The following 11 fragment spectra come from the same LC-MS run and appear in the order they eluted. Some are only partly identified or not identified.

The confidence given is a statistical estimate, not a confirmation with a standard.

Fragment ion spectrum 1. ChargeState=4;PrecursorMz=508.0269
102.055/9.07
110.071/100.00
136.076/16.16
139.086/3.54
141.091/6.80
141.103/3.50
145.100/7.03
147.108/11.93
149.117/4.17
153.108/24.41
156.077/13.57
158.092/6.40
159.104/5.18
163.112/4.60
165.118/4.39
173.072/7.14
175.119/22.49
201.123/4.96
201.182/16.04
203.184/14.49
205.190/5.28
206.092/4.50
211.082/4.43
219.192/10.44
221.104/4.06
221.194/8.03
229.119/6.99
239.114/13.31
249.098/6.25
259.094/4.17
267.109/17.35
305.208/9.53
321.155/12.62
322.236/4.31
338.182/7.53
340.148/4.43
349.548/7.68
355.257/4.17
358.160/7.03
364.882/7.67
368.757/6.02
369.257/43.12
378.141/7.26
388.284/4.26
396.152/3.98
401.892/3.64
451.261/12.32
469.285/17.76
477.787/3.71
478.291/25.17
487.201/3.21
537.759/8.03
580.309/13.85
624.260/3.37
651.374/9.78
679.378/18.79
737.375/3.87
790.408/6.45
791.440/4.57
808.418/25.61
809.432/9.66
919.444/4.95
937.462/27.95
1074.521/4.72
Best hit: (+304.21)-K(+304.21)W(+31.99)HEEVEIYR (strong, 90%)
Fragment annotation: imm E 102.055; imm H 110.071; imm Y 136.076; y1-NH3 158.092; y1 175.119; int EV-CO 201.123; int EV 229.119; int HE-CO 239.114; int HE-H2O 249.098; int EE 259.094; int HE 267.109; y2-NH3 321.155; y2 338.182; int EEV-H2O 340.148; int EEV 358.160; b3+++ 364.882; b1++ 369.257; int HEE-H2O 378.141; int HEE 396.152; y3 451.261; b2-H2O++ 469.285; b2++ 478.291; int EEVE 487.201; y8++ 537.759; y4 580.309; y5 679.378; y6-H2O 790.408; y6 808.418; y7-H2O 919.444; y7 937.462; y8 1074.521

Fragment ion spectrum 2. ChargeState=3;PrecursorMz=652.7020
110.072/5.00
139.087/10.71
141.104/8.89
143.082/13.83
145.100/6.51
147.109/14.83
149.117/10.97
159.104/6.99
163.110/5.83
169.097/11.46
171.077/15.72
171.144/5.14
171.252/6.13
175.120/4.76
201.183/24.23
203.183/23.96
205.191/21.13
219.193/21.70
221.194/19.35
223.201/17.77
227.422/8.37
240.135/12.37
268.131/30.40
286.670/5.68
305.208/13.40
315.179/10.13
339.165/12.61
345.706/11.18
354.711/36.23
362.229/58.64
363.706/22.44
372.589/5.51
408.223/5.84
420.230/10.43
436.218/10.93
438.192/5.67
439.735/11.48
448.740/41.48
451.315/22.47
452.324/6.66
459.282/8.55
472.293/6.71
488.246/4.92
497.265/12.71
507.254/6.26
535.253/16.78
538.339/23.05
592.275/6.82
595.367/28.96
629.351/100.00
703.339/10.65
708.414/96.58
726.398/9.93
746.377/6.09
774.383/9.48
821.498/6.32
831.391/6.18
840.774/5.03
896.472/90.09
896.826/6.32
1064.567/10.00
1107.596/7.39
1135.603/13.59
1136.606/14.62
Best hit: (+304.21)-GPP(+15.99)GPP(+15.99)GPAALP(+15.99)GSK(+304.21) (moderate, 75%)
Fragment annotation: int AA 143.082; int PA 169.097; int P(+15.99)G 171.077; int PAA 240.135; tag ion 305.208; int P(+15.99)GPA 339.165; y4-H2O++ 345.706; y4++ 354.711; b1 362.229; int PP(+15.99)GPA 436.218; int P(+15.99)GPP(+15.99)G 438.192; y1 451.315; b2 459.282; int PP(+15.99)GPAA 507.254; y3 595.367; b4 629.351; y4 708.414; b5 726.398; y5 821.498; b7 896.472; b9 1064.567; a10 1107.596; b10 1135.603; b10 isotope 1136.606

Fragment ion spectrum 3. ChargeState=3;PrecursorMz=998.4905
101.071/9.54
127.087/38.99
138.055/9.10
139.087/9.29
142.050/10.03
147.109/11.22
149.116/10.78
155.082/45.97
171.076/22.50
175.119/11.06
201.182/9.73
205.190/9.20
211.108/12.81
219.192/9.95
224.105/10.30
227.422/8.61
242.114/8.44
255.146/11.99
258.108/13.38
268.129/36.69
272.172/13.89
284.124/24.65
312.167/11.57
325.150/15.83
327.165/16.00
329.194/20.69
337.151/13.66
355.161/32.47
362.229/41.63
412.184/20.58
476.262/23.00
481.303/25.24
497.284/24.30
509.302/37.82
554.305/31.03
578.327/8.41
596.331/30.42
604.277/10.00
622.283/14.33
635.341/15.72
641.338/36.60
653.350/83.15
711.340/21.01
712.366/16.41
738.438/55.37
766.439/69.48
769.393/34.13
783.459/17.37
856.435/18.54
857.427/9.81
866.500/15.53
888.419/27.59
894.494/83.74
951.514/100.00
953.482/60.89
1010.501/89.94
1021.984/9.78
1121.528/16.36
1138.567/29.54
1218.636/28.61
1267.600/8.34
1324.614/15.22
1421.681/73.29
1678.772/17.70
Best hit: (+304.21)-GFSGLQGPP(+15.99)GPP(+15.99)GSPGEQGPSGASGPAGPR (moderate, 65%)
Fragment annotation: imm Q 101.071; int GP-CO 127.087; int GP 155.082; int P(+15.99)G 171.076; y1 175.119; int PP(+15.99) 211.108; int GSP-H2O 224.105; int GSP 242.114; y2-NH3 255.146; int EQ 258.108; int GPP(+15.99) 268.129; y2 272.172; int PGE 284.124; y3-NH3 312.167; int GPP(+15.99)G 325.150; y3 329.194; int PP(+15.99)GS 355.161; b1 362.229; int PGEQ 412.184; a2 481.303; y5 497.284; b2 509.302; y6 554.305; b3-H2O 578.327; b3 596.331; b4-H2O 635.341; y7 641.338; b4 653.350; y16++ 711.340; y8 712.366; b5 766.439; y9 769.393; y10 856.435; a6 866.500; y20++ 888.419; b6 894.494; b7 951.514; y11 953.482; y12 1010.501; y23++ 1021.984; y13-NH3 1121.528; y13 1138.567; b10 1218.636; y14 1267.600; y15 1324.614; y16 1421.681; y19 1678.772

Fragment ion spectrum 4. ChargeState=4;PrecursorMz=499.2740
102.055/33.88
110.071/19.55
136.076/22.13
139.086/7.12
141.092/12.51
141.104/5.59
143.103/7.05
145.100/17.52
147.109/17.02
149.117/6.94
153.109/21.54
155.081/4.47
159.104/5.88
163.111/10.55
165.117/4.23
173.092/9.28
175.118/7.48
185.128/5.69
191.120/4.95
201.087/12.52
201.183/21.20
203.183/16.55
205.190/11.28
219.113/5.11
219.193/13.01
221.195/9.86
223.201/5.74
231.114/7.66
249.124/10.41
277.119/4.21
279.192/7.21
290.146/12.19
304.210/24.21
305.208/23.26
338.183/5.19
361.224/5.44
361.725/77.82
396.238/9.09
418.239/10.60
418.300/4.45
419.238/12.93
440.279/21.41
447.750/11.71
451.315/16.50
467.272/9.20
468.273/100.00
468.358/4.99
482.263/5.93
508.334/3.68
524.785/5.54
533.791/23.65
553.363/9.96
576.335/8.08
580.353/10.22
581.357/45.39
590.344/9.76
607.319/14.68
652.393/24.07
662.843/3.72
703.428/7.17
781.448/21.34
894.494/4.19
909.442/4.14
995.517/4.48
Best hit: (+304.21)-YLAEFATGN(+0.98)DRK(+304.21) (very strong, 99%)
Fragment annotation: imm E 102.055; imm Y 136.076; int AT-H2O 155.081; int AT 173.092; int LA 185.128; int AE 201.087; int FA 219.113; int EF-CO 249.124; int EF 277.119; y2++ 304.210; y3++ 361.725; y4++ 419.238; a1 440.279; y5++ 447.750; y1 451.315; b1 468.273; y7-H2O++ 524.785; y7++ 533.791; a2 553.363; b2 581.357; y8++ 607.319; b3 652.393; y9-H2O++ 662.843; y5 894.494

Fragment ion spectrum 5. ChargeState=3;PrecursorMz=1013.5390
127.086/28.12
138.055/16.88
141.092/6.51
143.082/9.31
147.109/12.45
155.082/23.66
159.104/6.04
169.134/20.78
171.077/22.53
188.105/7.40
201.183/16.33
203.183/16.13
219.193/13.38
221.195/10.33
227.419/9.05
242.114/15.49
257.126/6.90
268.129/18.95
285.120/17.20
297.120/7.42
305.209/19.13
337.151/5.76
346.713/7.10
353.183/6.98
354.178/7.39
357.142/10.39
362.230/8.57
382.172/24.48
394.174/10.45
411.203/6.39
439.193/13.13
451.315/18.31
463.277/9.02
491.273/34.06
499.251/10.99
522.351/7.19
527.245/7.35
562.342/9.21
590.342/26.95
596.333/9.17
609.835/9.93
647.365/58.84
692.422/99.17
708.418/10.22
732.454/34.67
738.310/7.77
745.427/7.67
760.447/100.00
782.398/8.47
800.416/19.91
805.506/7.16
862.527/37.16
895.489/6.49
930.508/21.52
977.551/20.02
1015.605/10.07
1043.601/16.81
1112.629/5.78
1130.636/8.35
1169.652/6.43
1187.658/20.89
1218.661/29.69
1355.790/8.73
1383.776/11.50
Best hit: (+304.21)-GEVGLP(+15.99)GLSGPVGPP(+15.99)GNP(+15.99)GANGLP(+15.99)GAK(+304.21) (very weak, 35%)
Fragment annotation: int GP-CO 127.086; int P(+15.99)G-CO 143.082; int GP 155.082; int P(+15.99)G 171.077; int SGP 242.114; int GPP(+15.99) 268.129; int P(+15.99)GN 285.120; tag ion 305.209; y4++ 346.713; b1 362.230; int PP(+15.99)GN 382.172; y1 451.315; a2 463.277; b2 491.273; y2 522.351; a3 562.342; b3 590.342; b4 647.365; y4 692.422; a5 732.454; b5 760.447; y5 805.506; y6 862.527; b7 930.508; a8 1015.605; b8 1043.601; b9-H2O 1112.629; b9 1130.636; b10-H2O 1169.652; b10 1187.658; b12 1383.776

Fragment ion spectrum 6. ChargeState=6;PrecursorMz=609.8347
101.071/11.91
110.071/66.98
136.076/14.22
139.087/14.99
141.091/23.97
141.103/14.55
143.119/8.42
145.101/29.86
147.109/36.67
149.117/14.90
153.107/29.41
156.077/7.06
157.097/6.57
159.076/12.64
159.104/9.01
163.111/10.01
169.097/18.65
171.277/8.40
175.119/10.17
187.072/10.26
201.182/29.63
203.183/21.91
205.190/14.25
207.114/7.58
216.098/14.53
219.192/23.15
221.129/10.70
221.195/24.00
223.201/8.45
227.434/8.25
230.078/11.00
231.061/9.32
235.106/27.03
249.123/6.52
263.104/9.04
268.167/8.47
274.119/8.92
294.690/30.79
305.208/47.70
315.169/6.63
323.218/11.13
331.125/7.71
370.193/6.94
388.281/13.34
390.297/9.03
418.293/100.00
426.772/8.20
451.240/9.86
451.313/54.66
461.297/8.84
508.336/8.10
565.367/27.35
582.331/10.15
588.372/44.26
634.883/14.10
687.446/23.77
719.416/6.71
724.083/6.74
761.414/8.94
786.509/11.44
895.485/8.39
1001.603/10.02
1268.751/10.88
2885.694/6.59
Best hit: (+304.21)-IFTNDADFSGITNDHK(+304.21)PAVSQVVHK(+304.21) via the M+1 peak (moderate, 75%) or (+304.21)-IFTNDADFSGITN(+0.98)DHK(+304.21)PAVSQVVHK(+304.21) (very weak, 10%)
Deamidation and a 13C precursor both add about 1 Da.
Fragment annotation, assuming the first: imm Q 101.071; imm H 110.071; y2++ 294.690; tag ion 305.208; int TND 331.125; a1 390.297; b1 418.293; y1 451.313; b2 565.367; y2 588.372; y9++ 634.883; y3 687.446; y4 786.509; b5 895.485; y6 1001.603; y9 1268.751

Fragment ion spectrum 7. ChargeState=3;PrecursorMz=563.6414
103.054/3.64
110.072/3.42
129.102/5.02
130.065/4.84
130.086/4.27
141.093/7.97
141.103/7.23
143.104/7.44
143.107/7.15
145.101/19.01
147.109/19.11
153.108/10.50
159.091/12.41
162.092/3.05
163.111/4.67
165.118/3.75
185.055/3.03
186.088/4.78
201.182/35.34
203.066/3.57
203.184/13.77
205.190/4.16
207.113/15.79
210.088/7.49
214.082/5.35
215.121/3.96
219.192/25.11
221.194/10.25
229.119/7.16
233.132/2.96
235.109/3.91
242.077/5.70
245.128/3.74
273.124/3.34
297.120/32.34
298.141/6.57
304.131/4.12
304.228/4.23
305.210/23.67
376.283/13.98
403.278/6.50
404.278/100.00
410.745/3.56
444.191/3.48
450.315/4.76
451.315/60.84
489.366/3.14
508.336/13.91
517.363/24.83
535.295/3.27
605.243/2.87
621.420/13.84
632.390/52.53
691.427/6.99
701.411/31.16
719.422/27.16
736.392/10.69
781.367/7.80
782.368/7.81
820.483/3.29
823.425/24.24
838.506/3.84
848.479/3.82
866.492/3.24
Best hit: (+304.21)-VLDSFSN(-17.03)GMK(+304.21) (moderate, 70%)
Fragment annotation: int SN(-17.03) 185.055; int DS 203.066; int SF-CO 207.113; int LD 229.119; int SF 235.109; int SN(-17.03)G 242.077; tag ion 305.210; a1 376.283; b1 404.278; y1 451.315; a2 489.366; b2 517.363; b3 632.390; a4 691.427; b4-H2O 701.411; b4 719.422; y4 736.392; y5 823.425; b5-H2O 848.479; b5 866.492

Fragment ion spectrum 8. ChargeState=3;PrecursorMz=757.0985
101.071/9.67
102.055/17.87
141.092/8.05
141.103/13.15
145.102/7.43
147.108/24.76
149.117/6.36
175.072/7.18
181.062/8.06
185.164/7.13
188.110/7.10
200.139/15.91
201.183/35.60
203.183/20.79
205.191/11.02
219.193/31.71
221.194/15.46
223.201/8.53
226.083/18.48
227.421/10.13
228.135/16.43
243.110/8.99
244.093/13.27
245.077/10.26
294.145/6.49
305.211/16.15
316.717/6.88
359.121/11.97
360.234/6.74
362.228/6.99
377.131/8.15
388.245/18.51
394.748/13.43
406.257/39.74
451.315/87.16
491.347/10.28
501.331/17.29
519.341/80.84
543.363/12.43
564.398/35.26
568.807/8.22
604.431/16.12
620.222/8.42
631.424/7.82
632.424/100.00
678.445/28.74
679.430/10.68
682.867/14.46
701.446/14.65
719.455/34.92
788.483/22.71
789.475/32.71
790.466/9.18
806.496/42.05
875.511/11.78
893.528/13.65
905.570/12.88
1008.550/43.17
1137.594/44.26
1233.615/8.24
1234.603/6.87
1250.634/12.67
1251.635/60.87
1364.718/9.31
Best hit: (+304.21)-TLISSSN(+0.98)ENLVQNLK(+304.21) (very strong, 98%)
Fragment annotation: imm Q 101.071; imm E 102.055; int SS 175.072; int NL-CO 200.139; int EN-H2O 226.083; int NL 228.135; int QN 243.110; int EN 244.093; int N(+0.98)E 245.077; tag ion 305.211; int N(+0.98)EN 359.121; int SSSN(+0.98) 377.131; b1 406.257; y1 451.315; a2 491.347; b2-H2O 501.331; b2 519.341; y2 564.398; a3 604.431; b3 632.424; y3 678.445; b4-H2O 701.446; b4 719.455; b5-H2O 788.483; y4-NH3 789.475; b5 806.496; b6-H2O 875.511; b6 893.528; y5 905.570; b7 1008.550; b8 1137.594; b9-H2O 1233.615; b9-NH3 1234.603; b9 1251.635; b10 1364.718

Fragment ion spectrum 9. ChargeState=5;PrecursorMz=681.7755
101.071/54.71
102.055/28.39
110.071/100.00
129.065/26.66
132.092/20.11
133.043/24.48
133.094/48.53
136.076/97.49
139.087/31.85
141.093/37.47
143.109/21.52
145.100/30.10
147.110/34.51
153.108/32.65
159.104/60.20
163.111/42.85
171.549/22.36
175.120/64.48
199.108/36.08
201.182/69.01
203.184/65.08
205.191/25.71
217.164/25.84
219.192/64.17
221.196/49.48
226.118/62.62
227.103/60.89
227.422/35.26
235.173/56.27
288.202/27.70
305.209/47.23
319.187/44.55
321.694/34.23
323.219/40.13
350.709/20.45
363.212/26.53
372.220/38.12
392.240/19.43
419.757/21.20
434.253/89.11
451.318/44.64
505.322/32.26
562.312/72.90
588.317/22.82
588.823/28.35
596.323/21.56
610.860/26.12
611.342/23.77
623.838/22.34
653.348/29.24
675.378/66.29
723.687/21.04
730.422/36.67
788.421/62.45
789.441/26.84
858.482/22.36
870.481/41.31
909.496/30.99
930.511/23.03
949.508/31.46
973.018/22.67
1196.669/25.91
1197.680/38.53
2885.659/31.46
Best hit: (+304.21)-EQPEK(+304.21)EPELQQYVPQLQNNTILR via the M+2 peak (very strong, 98%)
Fragment annotation: imm Q 101.071; imm E 102.055; imm Y 136.076; y1 175.120; y2 288.202; tag ion 305.209; b1 434.253; b2 562.312; b5++ 610.860; b6++ 675.378; y6 730.422; b4 788.421; y7 858.482; b11++ 973.018; y10 1196.669; y10 isotope 1197.680

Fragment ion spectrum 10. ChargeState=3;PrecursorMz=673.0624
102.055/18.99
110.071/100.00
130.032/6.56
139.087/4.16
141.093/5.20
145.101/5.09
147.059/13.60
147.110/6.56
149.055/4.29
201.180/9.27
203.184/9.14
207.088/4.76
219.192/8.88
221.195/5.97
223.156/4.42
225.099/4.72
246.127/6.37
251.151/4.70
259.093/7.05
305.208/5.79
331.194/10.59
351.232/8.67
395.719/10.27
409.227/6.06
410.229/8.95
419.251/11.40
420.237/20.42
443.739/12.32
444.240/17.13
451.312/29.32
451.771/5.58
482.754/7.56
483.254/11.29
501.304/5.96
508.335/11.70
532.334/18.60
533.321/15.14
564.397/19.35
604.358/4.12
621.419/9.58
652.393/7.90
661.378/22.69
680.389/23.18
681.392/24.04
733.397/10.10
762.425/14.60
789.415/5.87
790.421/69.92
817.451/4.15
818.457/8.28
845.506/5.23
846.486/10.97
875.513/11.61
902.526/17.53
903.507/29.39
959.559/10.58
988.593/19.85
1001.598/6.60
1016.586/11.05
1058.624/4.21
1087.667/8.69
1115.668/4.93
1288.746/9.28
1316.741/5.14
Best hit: no reliable match

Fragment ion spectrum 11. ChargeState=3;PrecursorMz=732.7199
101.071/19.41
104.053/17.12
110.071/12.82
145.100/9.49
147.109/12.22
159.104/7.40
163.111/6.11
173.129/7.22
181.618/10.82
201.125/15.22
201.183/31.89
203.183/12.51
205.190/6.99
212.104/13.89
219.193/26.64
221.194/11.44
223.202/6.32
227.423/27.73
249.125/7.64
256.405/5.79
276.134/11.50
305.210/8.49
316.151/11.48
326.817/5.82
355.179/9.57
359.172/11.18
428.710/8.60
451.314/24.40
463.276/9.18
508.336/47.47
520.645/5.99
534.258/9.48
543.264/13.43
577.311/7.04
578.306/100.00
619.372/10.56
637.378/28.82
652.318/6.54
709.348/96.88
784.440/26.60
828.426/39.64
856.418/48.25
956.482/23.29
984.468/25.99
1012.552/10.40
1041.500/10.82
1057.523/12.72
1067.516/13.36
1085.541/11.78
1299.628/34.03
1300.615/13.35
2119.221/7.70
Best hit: (+304.21)-TD(+57.02)MFQTVDLFEGK(+304.21) (weak, 55%)
Fragment annotation: imm Q 101.071; imm M 104.053; int FQ 276.134; tag ion 305.210; y1 451.314; y2 508.336; b2 578.306; y3-H2O 619.372; y3 637.378; b3 709.348; y4 784.440; b4 856.418; a5 956.482; b5 984.468; y6 1012.552; b6-H2O 1067.516; b8 1299.628

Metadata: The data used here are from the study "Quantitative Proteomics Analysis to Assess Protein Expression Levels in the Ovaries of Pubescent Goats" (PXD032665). The sample is from Capra hircus. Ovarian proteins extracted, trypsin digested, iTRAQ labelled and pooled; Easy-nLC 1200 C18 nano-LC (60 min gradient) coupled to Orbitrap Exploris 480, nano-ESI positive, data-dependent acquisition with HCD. The sample: strain: Anhui white goat; material: ovary; itraq mix: prepubertal and pubertal ovaries. Proteolytic enzyme: trypsin.